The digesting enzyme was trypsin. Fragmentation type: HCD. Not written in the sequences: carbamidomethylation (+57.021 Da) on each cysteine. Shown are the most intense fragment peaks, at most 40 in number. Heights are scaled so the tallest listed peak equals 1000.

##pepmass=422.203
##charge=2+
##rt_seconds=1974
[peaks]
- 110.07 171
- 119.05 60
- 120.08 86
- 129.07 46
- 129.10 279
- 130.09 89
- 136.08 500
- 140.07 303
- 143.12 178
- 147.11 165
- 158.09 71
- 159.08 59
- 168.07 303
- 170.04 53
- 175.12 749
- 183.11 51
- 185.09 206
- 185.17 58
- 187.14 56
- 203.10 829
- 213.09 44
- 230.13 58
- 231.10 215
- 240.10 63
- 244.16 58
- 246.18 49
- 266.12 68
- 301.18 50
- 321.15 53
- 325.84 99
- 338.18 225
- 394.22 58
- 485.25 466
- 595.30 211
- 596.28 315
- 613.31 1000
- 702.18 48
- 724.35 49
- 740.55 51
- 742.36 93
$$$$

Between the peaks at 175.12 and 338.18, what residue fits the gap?
A difference of 163.06 is observed; it matches tyrosine (Y), residue mass 163.06.

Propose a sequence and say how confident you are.
TEQFYR - confident, 99%

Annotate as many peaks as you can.
120.08 [immonium F] | 136.08 [immonium Y] | 158.09 [y1-NH3] | 175.12 [y1] | 203.10 [a2] | 213.09 [b2-H2O] | 231.10 [b2] | 321.15 [y2-NH3] | 338.18 [y2] | 485.25 [y3] | 595.30 [y4-H2O] | 596.28 [y4-NH3] | 613.31 [y4] | 724.35 [y5-H2O] | 742.36 [y5]